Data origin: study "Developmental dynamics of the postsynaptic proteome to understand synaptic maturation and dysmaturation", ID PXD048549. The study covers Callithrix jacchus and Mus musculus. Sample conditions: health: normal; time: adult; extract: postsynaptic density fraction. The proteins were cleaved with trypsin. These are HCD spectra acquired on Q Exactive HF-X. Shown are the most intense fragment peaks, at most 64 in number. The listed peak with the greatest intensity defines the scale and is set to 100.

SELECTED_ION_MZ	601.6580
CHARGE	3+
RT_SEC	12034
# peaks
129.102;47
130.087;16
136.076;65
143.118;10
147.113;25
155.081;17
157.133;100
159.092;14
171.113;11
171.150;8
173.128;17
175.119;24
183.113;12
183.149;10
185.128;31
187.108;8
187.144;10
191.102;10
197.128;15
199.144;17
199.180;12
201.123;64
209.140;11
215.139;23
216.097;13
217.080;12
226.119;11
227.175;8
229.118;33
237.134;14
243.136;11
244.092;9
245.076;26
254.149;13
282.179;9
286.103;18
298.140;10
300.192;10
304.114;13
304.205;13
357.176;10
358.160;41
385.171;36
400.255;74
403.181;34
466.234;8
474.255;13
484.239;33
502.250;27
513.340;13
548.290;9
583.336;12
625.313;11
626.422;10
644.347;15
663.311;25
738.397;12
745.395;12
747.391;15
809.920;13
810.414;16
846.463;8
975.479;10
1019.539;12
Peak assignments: y1-H2O = 129.102; y1-NH3 = 130.087; immonium Y = 136.076; y1 = 147.113; a2 = 157.133; b2 = 185.128; int(PGV) = 254.149; int(EIN) = 357.176; int(IDE) = 358.160; y4 = 400.255; y5 = 513.340; y6 = 626.422; y14²⁺ = 809.920; y9 = 1019.539
Candidate: AIDEINKDDYLLPGVK
Confidence: good
Other possibilities: -
Calculated mass: 1801.9462 Da | Error: +3.3 ppm | Share of listed intensity explained: 37% | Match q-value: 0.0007 | From protein: Metabotropic glutamate receptor 3 (GRM3, U3CTZ8) | Neutral mass: 1801.952 Da | Cleavage: one end was not made by the enzyme | Residues the ladder does not order: A1-I2, D3-K7, D8-Y10, P13-V15